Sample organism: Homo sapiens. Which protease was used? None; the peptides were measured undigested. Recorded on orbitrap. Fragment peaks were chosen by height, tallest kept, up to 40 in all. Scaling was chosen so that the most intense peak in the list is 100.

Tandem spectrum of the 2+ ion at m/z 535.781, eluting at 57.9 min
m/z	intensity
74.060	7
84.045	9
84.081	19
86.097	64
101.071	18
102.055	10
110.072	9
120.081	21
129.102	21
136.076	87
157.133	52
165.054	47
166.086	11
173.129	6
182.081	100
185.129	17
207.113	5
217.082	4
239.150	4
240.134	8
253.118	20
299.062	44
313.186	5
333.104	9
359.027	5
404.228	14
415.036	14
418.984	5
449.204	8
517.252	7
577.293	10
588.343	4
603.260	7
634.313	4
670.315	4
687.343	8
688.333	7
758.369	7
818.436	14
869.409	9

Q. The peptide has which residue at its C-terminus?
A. Y = tyrosine.

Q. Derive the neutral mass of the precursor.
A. 1069.547 Da, obtained as 2 × (m/z − 1.00728).

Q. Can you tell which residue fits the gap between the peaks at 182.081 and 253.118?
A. The spacing of 71.037 matches alanine (A), whose residue mass is 71.037.

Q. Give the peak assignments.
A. 182.081: y1 +Y | 253.118: y2 +A | 758.369: y6 | 185.129: b2 +AL | 313.186: b3 +Q | 588.343: b5 +KF | 818.436: b7 +TE | 869.409: y7-NH3 | 157.133: a2 | 404.228: internal QKF | 449.204: internal FTEA | 74.060: imm. T | 84.045: imm. E-H2O | 84.081: imm. K-NH3 | 86.097: imm. L/I | 101.071: imm. Q | 102.055: imm. E | 120.081: imm. F | 136.076: imm. Y

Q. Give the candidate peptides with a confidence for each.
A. ALQKFTEAY - 0.99

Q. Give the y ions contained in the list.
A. y1, y2 and y6.

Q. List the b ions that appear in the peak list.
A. b2, b3, b5 and b7.

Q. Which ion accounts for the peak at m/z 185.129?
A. The peak at m/z 185.129 is assigned to b2, which represents the first 2 residues (AL), charge 1+.

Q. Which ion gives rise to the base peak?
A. The peak at m/z 182.081 is assigned to y1, which represents the last residue (Y), charge 1+.